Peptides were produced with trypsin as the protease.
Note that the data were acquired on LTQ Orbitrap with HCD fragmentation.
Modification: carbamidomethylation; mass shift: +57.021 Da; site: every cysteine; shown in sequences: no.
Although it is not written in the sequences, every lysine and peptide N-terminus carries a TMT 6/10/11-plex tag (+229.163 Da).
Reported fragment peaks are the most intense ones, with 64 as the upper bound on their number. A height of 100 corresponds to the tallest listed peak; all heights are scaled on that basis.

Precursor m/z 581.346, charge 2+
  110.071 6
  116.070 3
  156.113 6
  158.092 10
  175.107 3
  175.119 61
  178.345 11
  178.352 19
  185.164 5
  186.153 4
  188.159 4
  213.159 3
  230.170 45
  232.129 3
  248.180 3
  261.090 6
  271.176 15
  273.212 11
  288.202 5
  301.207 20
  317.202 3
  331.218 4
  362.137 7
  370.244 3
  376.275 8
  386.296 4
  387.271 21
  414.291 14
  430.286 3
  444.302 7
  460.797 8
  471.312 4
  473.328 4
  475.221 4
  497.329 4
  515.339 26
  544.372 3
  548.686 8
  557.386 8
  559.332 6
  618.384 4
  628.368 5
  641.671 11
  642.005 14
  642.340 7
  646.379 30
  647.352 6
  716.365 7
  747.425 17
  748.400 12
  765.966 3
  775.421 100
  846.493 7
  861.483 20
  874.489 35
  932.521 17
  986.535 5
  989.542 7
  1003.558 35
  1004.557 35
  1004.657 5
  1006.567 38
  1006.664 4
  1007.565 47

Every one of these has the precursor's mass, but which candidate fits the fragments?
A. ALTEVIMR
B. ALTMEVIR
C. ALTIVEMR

It is B, ALTMEVIR. The b and y ion matches total 7 for A, 12 for B and 7 for C.

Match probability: 99%
Ion assignments: y1-NH3 (158.09) | y1 (175.12) | internal VI-CO (185.16) | internal VI (213.16) | cleaved tag (230.17) | internal ME (261.09) | y2-NH3 (271.18) | a1 (273.21) | y2 (288.20) | b1 (301.21) | internal TME (362.14) | y3-NH3 (370.24) | a2 (386.30) | y3 (387.27) | b2 (414.29) | internal LTME (475.22) | b3-H2O (497.33) | b3 (515.34) | a4 (618.38) | b4-H2O (628.37) | b4 (646.38) | y5 (647.35) | a5 (747.43) | y6 (748.40) | b5 (775.42) | a6 (846.49) | y7 (861.48) | b6 (874.49)